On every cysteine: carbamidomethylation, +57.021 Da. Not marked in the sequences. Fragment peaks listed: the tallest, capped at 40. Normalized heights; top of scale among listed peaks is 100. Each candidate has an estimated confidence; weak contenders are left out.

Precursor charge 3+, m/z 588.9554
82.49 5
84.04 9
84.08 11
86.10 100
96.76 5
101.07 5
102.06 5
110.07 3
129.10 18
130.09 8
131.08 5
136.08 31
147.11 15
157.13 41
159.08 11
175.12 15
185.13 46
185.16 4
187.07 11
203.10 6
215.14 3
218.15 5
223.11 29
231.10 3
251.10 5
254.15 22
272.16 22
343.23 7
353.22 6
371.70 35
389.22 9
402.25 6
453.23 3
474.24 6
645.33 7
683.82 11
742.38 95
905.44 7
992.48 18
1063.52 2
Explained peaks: 86.10 is Imm-L/I, 272.16 is a3, 129.10 is y1-H2O, 147.11 is y1, 84.08 is Imm-K-NH3, 187.07 is b2, 159.08 is a2, 683.82 is y13²⁺, 84.04 is Imm-E-H2O, 130.09 is y1-NH3, 218.15 is y2, 102.06 is a1
Plausible peptides:
1) EGLVSADDSSTKEDIAK (90%)
PTMs: none
Calculated monoisotopic mass: 1763.8425 Da
Precursor error: +1.1 ppm
Share of listed intensity explained: 34%
Bonds covered: 4 of 16
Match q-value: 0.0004
Protein: Heat shock protein 75 kDa, mitochondrial (TRIADDRAFT_25786, B3RX84)
Observed mass: 1763.844 Da
Another precursor seems to contribute: LASYPNENLR (2+, m/z 588.80): 175.12 is y1, 185.13 is b2, 402.25 is y3, 645.33 is y5, 742.38 is y6, 992.48 is y8, 1063.52 is y9

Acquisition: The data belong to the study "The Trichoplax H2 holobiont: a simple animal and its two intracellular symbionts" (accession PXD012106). Organism(s): Trichoplax sp. H2. Recorded for this sample: material: whole animals. The proteins had been digested by trypsin. Peptides were fragmented with HCD and the spectra were recorded on Q Exactive.